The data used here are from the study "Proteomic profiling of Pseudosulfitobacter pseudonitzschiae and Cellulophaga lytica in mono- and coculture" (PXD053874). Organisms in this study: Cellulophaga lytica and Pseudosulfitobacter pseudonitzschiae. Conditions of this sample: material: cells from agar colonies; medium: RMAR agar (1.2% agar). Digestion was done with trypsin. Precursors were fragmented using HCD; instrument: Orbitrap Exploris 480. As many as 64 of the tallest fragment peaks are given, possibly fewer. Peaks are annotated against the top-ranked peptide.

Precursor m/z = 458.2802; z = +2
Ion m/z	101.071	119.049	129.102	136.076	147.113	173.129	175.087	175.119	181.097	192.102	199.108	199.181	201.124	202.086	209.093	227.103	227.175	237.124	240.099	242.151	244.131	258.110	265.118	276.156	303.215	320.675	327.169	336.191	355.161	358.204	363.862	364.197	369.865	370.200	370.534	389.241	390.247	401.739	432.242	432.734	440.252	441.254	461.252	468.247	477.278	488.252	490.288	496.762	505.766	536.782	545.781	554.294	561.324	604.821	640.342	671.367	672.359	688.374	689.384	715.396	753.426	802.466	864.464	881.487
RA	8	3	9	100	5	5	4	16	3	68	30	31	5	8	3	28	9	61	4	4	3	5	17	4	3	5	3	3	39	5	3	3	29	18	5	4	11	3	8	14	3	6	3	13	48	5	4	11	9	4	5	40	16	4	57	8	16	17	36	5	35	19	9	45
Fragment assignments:
* 147.113 = y1 +K
* 276.156 = y2 +E
* 389.241 = y3 +L
* 490.288 = y4 +T
* 561.324 = y5 +A
* 689.384 = y6 +Q
* 802.466 = y7 +L
* 401.739 = y7^2+
* 227.175 = b2 +IL
* 129.102 = y1-H2O
* 671.367 = y6-H2O
* 672.359 = y6-NH3
* 336.191 = y6-H2O^2+
* 199.181 = a2
* 101.071 = Imm-Q
Candidate: ILQATLEK
Reliability: 0.99
Mods: none
Monoisotopic mass: 914.5437 Da
Precursor error: +2.4 ppm
Share of listed intensity explained: 17%
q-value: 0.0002
Protein match: Oxidoreductase domain protein (Celly_1665, F0RAT3)
Probably mixed in: YTPEQLYSSKR/3 at m/z 457.90, with y1 175.119, b2 265.118, y2 303.215, y3 390.247, y4 477.278, y5 640.342, y6 753.426, y7 881.487